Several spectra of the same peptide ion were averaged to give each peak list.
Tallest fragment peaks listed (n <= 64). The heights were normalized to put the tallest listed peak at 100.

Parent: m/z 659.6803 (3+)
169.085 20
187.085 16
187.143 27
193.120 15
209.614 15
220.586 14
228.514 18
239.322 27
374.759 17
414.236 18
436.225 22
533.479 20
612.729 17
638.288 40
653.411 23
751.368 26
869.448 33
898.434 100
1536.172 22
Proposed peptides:
1. TLAQMPINPLFISDFNR [90%]
Elemental formula: C90H141N23O25S
Monoisotopic mass: 1976.0190 Da
Intensity explained: 55%
Cleavages seen: 6 of 16
Residues whose order the peaks leave open: T1-Q4, M5-N8, P9-L10, S13-D14, F15-R17
Peak labels:
169.085 20 none
187.085 16 none
187.143 27 a2
193.120 15 none
209.614 15 none
220.586 14 none
228.514 18 none
239.322 27 none
374.759 17 none
414.236 18 b4
436.225 22 y3
533.479 20 none
612.729 17 none
638.288 40 y5
653.411 23 none
751.368 26 y6
869.448 33 b8
898.434 100 y7
1536.172 22 none

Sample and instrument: The analysed material came from Escherichia coli. For these spectra the fragmentation method was HCD.